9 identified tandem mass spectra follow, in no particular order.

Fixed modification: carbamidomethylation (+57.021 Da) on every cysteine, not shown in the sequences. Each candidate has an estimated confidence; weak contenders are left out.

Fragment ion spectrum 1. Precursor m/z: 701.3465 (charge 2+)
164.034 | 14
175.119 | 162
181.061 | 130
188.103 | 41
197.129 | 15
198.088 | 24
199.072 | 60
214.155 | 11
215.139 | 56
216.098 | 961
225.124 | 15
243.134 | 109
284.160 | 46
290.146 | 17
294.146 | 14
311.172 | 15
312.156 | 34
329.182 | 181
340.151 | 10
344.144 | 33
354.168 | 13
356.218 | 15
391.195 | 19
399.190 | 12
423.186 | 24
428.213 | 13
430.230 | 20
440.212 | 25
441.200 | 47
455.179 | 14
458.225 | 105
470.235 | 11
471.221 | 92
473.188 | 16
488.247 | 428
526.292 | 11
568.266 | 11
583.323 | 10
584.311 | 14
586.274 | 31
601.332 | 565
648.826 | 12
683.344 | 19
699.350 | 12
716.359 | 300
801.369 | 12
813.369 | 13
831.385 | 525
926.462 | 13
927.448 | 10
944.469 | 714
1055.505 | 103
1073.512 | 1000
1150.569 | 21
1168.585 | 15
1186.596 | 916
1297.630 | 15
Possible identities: {"SQIELDDLPTDR": "high, 99%"}
Precursor error: +0.1 ppm
Precursor neutral mass: 1400.678 Da
Ion assignments:
164.034 | 14 "unknown"
175.119 | 162 "y1"
181.061 | 130 "unknown"
188.103 | 41 "a2"
197.129 | 15 "unknown"
198.088 | 24 "b2-H2O"
199.072 | 60 "b2-NH3"
214.155 | 11 "unknown"
215.139 | 56 "internal IE-CO"
216.098 | 961 "b2"
225.124 | 15 "internal IE-H2O"
243.134 | 109 "internal IE"
284.160 | 46 "unknown"
290.146 | 17 "y2"
294.146 | 14 "unknown"
311.172 | 15 "b3-H2O"
312.156 | 34 "b3-NH3"
329.182 | 181 "b3"
340.151 | 10 "unknown"
344.144 | 33 "internal LDD"
354.168 | 13 "unknown"
356.218 | 15 "internal IEL"
391.195 | 19 "y3"
399.190 | 12 "unknown"
423.186 | 24 "unknown"
428.213 | 13 "unknown"
430.230 | 20 "a4"
440.212 | 25 "b4-H2O"
441.200 | 47 "b4-NH3"
455.179 | 14 "unknown"
458.225 | 105 "b4"
470.235 | 11 "y4-H2O"
471.221 | 92 "y4-NH3"
473.188 | 16 "internal ELDD"
488.247 | 428 "y4"
526.292 | 11 "unknown"
568.266 | 11 "unknown"
583.323 | 10 "y5-H2O"
584.311 | 14 "y5-NH3"
586.274 | 31 "unknown"
601.332 | 565 "y5"
648.826 | 12 "y11-H2O 2+"
683.344 | 19 "unknown"
699.350 | 12 "unknown"
716.359 | 300 "y6"
801.369 | 12 "b7"
813.369 | 13 "y7-H2O"
831.385 | 525 "y7"
926.462 | 13 "y8-H2O"
927.448 | 10 "y8-NH3"
944.469 | 714 "y8"
1055.505 | 103 "y9-H2O"
1073.512 | 1000 "y9"
1150.569 | 21 "unknown"
1168.585 | 15 "y10-H2O"
1186.596 | 916 "y10"
1297.630 | 15 "y11-NH3"

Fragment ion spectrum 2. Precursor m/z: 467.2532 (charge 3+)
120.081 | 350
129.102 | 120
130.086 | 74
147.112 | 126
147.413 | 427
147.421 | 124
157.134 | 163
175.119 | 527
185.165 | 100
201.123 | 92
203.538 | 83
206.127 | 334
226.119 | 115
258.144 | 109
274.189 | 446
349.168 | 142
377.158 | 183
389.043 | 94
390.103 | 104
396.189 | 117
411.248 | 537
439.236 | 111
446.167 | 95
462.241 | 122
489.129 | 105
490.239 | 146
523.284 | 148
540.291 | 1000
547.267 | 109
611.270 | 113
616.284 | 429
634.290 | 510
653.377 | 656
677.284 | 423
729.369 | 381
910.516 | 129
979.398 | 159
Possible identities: {"[Gln->pyro-Glu]-QQHLGSLLEHVR": "high, 99%"}
Precursor error: +0.7 ppm
Precursor neutral mass: 1398.738 Da
Ion assignments:
120.081 | 350 "unknown"
129.102 | 120 "unknown"
130.086 | 74 "unknown"
147.112 | 126 "unknown"
147.413 | 427 "unknown"
147.421 | 124 "unknown"
157.134 | 163 "unknown"
175.119 | 527 "y1"
185.165 | 100 "unknown"
201.123 | 92 "internal SL"
203.538 | 83 "unknown"
206.127 | 334 "y3 2+"
226.119 | 115 "unknown"
258.144 | 109 "internal LGS"
274.189 | 446 "y2"
349.168 | 142 "a3"
377.158 | 183 "b3"
389.043 | 94 "unknown"
390.103 | 104 "unknown"
396.189 | 117 "unknown"
411.248 | 537 "y3"
439.236 | 111 "unknown"
446.167 | 95 "unknown"
462.241 | 122 "unknown"
489.129 | 105 "unknown"
490.239 | 146 "b4"
523.284 | 148 "unknown"
540.291 | 1000 "y4"
547.267 | 109 "b5"
611.270 | 113 "unknown"
616.284 | 429 "b6-H2O"
634.290 | 510 "b6"
653.377 | 656 "y5"
677.284 | 423 "unknown"
729.369 | 381 "b7-H2O"
910.516 | 129 "y8"
979.398 | 159 "unknown"

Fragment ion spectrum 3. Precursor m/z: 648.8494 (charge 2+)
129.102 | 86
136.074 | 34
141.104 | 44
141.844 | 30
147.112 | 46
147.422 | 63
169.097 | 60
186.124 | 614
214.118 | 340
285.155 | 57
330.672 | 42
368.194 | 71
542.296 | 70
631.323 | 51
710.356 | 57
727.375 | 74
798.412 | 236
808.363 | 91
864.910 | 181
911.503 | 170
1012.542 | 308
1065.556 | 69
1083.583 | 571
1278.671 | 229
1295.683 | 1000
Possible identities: {"NVATIATHDLNK": "high, 99%"}
Precursor error: +0.7 ppm
Precursor neutral mass: 1295.684 Da
Ion assignments:
129.102 | 86 "y1-H2O"
136.074 | 34 "unknown"
141.104 | 44 "unknown"
141.844 | 30 "unknown"
147.112 | 46 "y1"
147.422 | 63 "unknown"
169.097 | 60 "unknown"
186.124 | 614 "a2"
214.118 | 340 "b2"
285.155 | 57 "b3"
330.672 | 42 "unknown"
368.194 | 71 "b4-H2O"
542.296 | 70 "y10 2+"
631.323 | 51 "unknown"
710.356 | 57 "y6-NH3"
727.375 | 74 "y6"
798.412 | 236 "y7"
808.363 | 91 "unknown"
864.910 | 181 "unknown"
911.503 | 170 "y8"
1012.542 | 308 "y9"
1065.556 | 69 "y10-H2O"
1083.583 | 571 "y10"
1278.671 | 229 "unknown"
1295.683 | 1000 "unknown"

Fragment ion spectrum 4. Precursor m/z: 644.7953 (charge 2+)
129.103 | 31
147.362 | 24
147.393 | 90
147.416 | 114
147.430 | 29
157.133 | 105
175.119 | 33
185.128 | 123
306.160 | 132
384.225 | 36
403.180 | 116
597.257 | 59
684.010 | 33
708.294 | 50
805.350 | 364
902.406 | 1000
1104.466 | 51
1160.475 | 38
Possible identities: {"LASDPPSAEDMR": "high, 99%"}
Precursor error: -0.4 ppm
Precursor neutral mass: 1287.576 Da
Ion assignments:
129.103 | 31 "unknown"
147.362 | 24 "unknown"
147.393 | 90 "unknown"
147.416 | 114 "unknown"
147.430 | 29 "unknown"
157.133 | 105 "a2"
175.119 | 33 "y1"
185.128 | 123 "b2"
306.160 | 132 "y2"
384.225 | 36 "unknown"
403.180 | 116 "y7 2+"
597.257 | 59 "internal PPSAED"
684.010 | 33 "unknown"
708.294 | 50 "y6"
805.350 | 364 "y7"
902.406 | 1000 "y8"
1104.466 | 51 "y10"
1160.475 | 38 "unknown"

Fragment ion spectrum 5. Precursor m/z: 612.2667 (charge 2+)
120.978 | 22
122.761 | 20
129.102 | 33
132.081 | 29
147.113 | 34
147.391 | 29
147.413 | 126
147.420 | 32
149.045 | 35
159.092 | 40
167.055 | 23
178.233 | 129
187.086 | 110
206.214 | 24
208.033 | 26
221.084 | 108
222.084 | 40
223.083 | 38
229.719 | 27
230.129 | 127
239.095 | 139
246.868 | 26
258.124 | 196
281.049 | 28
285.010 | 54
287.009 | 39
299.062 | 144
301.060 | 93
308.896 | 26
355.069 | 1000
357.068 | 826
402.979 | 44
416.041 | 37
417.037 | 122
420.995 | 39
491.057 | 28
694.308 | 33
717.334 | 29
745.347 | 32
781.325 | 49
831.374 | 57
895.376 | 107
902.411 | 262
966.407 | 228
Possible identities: {"AWANSM[Oxidation]EGWR": "fairly high, 90%"}
Precursor error: -0.1 ppm
Precursor neutral mass: 1222.519 Da
Ion assignments:
120.978 | 22 "unknown"
122.761 | 20 "unknown"
129.102 | 33 "unknown"
132.081 | 29 "unknown"
147.113 | 34 "unknown"
147.391 | 29 "unknown"
147.413 | 126 "unknown"
147.420 | 32 "unknown"
149.045 | 35 "unknown"
159.092 | 40 "imm W"
167.055 | 23 "unknown"
178.233 | 129 "unknown"
187.086 | 110 "unknown"
206.214 | 24 "unknown"
208.033 | 26 "unknown"
221.084 | 108 "unknown"
222.084 | 40 "unknown"
223.083 | 38 "unknown"
229.719 | 27 "unknown"
230.129 | 127 "a2"
239.095 | 139 "unknown"
246.868 | 26 "unknown"
258.124 | 196 "b2"
281.049 | 28 "unknown"
285.010 | 54 "unknown"
287.009 | 39 "unknown"
299.062 | 144 "unknown"
301.060 | 93 "unknown"
308.896 | 26 "unknown"
355.069 | 1000 "unknown"
357.068 | 826 "unknown"
402.979 | 44 "unknown"
416.041 | 37 "unknown"
417.037 | 122 "unknown"
420.995 | 39 "unknown"
491.057 | 28 "unknown"
694.308 | 33 "y5"
717.334 | 29 "y6-CH4SO"
745.347 | 32 "unknown"
781.325 | 49 "y6"
831.374 | 57 "y7-CH4SO"
895.376 | 107 "y7"
902.411 | 262 "y8-CH4SO"
966.407 | 228 "y8"

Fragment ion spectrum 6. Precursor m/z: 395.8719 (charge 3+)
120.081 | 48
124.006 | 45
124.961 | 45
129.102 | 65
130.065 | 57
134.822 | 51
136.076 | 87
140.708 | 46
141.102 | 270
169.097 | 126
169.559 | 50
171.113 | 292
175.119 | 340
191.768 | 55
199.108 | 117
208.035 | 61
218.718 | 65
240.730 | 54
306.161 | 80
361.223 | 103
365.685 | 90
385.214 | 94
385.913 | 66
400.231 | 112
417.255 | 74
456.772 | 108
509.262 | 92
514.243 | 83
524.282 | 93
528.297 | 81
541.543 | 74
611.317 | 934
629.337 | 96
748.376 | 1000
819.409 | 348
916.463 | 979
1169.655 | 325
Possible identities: {"APTPAHSYSVR": "high, 99%"}
Precursor error: +0.0 ppm
Precursor neutral mass: 1184.594 Da
Ion assignments:
120.081 | 48 "unknown"
124.006 | 45 "unknown"
124.961 | 45 "unknown"
129.102 | 65 "unknown"
130.065 | 57 "unknown"
134.822 | 51 "unknown"
136.076 | 87 "imm Y"
140.708 | 46 "unknown"
141.102 | 270 "a2"
169.097 | 126 "b2"
169.559 | 50 "unknown"
171.113 | 292 "internal PT-CO"
175.119 | 340 "y1"
191.768 | 55 "unknown"
199.108 | 117 "internal PT"
208.035 | 61 "unknown"
218.718 | 65 "unknown"
240.730 | 54 "unknown"
306.161 | 80 "y5 2+"
361.223 | 103 "y3"
365.685 | 90 "y6-H2O 2+"
385.214 | 94 "unknown"
385.913 | 66 "unknown"
400.231 | 112 "unknown"
417.255 | 74 "unknown"
456.772 | 108 "unknown"
509.262 | 92 "y9 2+"
514.243 | 83 "unknown"
524.282 | 93 "y4"
528.297 | 81 "unknown"
541.543 | 74 "unknown"
611.317 | 934 "y5"
629.337 | 96 "unknown"
748.376 | 1000 "y6"
819.409 | 348 "y7"
916.463 | 979 "y8"
1169.655 | 325 "unknown"

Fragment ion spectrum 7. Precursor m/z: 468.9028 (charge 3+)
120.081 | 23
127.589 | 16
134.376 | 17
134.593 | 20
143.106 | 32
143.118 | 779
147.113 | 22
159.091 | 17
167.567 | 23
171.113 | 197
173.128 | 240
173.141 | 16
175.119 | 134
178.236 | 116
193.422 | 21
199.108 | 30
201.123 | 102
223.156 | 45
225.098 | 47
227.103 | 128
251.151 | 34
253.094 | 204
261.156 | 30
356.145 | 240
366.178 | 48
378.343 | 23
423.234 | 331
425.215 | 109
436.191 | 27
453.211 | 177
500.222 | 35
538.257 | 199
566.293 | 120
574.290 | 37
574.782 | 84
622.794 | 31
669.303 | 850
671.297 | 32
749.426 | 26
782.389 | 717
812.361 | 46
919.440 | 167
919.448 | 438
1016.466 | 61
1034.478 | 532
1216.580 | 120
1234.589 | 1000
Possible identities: {"AVSLDHIMDFTR": "high, 99%"}
Precursor error: -0.1 ppm
Precursor neutral mass: 1403.687 Da
Ion assignments:
120.081 | 23 "imm F"
127.589 | 16 "unknown"
134.376 | 17 "unknown"
134.593 | 20 "unknown"
143.106 | 32 "unknown"
143.118 | 779 "a2"
147.113 | 22 "unknown"
159.091 | 17 "unknown"
167.567 | 23 "unknown"
171.113 | 197 "b2"
173.128 | 240 "internal SL-CO"
173.141 | 16 "unknown"
175.119 | 134 "y1"
178.236 | 116 "unknown"
193.422 | 21 "unknown"
199.108 | 30 "unknown"
201.123 | 102 "internal SL"
223.156 | 45 "internal HI-CO"
225.098 | 47 "internal DH-CO"
227.103 | 128 "unknown"
251.151 | 34 "internal HI"
253.094 | 204 "internal DH"
261.156 | 30 "unknown"
356.145 | 240 "unknown"
366.178 | 48 "internal LDH"
378.343 | 23 "unknown"
423.234 | 331 "y3"
425.215 | 109 "b8-H2O 2+"
436.191 | 27 "unknown"
453.211 | 177 "internal SLDH"
500.222 | 35 "unknown"
538.257 | 199 "y4"
566.293 | 120 "unknown"
574.290 | 37 "y9 2+"
574.782 | 84 "unknown"
622.794 | 31 "unknown"
669.303 | 850 "y5"
671.297 | 32 "unknown"
749.426 | 26 "unknown"
782.389 | 717 "y6"
812.361 | 46 "unknown"
919.440 | 167 "unknown"
919.448 | 438 "y7"
1016.466 | 61 "y8-H2O"
1034.478 | 532 "y8"
1216.580 | 120 "y10-H2O"
1234.589 | 1000 "y10"

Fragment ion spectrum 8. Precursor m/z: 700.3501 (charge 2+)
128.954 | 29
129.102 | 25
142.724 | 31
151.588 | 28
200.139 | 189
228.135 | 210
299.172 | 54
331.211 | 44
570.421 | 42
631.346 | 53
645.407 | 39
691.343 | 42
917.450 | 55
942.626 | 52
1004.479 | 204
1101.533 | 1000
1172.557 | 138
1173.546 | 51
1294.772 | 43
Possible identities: {"NIAPSGGGDGVSGGVR": "fairly high, 90%"}
Precursor error: +0.4 ppm
Precursor neutral mass: 1398.686 Da
Ion assignments:
128.954 | 29 "unknown"
129.102 | 25 "unknown"
142.724 | 31 "unknown"
151.588 | 28 "unknown"
200.139 | 189 "a2"
228.135 | 210 "b2"
299.172 | 54 "b3"
331.211 | 44 "y3"
570.421 | 42 "unknown"
631.346 | 53 "y7"
645.407 | 39 "unknown"
691.343 | 42 "precursor-H2O 2+"
917.450 | 55 "y11"
942.626 | 52 "unknown"
1004.479 | 204 "y12"
1101.533 | 1000 "y13"
1172.557 | 138 "y14"
1173.546 | 51 "unknown"
1294.772 | 43 "unknown"

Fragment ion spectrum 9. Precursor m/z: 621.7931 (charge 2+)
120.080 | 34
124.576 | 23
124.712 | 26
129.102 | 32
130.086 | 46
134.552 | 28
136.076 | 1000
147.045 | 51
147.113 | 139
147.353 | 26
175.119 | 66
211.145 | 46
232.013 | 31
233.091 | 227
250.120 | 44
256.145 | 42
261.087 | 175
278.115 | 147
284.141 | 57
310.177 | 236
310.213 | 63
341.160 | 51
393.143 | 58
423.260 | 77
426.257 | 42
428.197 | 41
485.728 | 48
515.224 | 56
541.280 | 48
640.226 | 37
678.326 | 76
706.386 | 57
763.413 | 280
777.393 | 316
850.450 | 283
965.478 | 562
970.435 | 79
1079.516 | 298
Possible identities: {"YNDSGPWIYK": "high, 99%"}
Precursor error: -0.0 ppm
Precursor neutral mass: 1241.572 Da
Ion assignments:
120.080 | 34 "unknown"
124.576 | 23 "unknown"
124.712 | 26 "unknown"
129.102 | 32 "y1-H2O"
130.086 | 46 "y1-NH3"
134.552 | 28 "unknown"
136.076 | 1000 "imm Y"
147.045 | 51 "unknown"
147.113 | 139 "y1"
147.353 | 26 "unknown"
175.119 | 66 "unknown"
211.145 | 46 "unknown"
232.013 | 31 "unknown"
233.091 | 227 "unknown"
250.120 | 44 "a2"
256.145 | 42 "internal PW-CO"
261.087 | 175 "b2-NH3"
278.115 | 147 "b2"
284.141 | 57 "internal PW"
310.177 | 236 "y2"
310.213 | 63 "unknown"
341.160 | 51 "internal GPW"
393.143 | 58 "b3"
423.260 | 77 "y3"
426.257 | 42 "unknown"
428.197 | 41 "internal SGPW"
485.728 | 48 "unknown"
515.224 | 56 "unknown"
541.280 | 48 "unknown"
640.226 | 37 "unknown"
678.326 | 76 "unknown"
706.386 | 57 "y5"
763.413 | 280 "y6"
777.393 | 316 "unknown"
850.450 | 283 "y7"
965.478 | 562 "y8"
970.435 | 79 "unknown"
1079.516 | 298 "y9"

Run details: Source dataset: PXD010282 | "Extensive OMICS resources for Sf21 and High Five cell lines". The study's record names Spodoptera frugiperda and Trichoplusia ni. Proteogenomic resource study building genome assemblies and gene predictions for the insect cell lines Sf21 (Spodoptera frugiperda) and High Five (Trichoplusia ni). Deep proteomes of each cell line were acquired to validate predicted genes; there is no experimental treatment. Protein cleavage by trypsin. Note that fragments of known charge are reported as if singly charged.